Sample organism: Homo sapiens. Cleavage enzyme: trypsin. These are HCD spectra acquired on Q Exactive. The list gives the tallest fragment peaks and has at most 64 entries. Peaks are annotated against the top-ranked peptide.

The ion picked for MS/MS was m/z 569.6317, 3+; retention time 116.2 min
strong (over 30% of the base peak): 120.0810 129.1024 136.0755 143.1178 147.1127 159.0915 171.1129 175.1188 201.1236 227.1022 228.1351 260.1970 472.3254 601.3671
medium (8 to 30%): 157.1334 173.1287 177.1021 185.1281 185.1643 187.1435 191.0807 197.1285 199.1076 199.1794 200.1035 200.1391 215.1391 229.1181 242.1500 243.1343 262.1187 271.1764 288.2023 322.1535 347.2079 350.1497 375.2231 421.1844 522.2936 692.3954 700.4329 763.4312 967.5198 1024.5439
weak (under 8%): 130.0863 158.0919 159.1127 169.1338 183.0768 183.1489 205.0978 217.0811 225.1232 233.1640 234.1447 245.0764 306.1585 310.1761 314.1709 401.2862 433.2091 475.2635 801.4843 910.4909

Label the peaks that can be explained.
136.0755 (Y immonium), 158.0919 (y1-NH3), 159.0915 (W immonium), 175.1188 (y1), 271.1764 (y2-NH3), 288.2023 (y2), 314.1709 (int. EAL), 322.1535 (a2), 350.1497 (b2), 401.2862 (y3), 421.1844 (b3), 472.3254 (y4), 601.3671 (y5), 700.4329 (y6), 801.4843 (y7)

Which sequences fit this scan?
YWAQLDETVEALLR
Match probability: 99%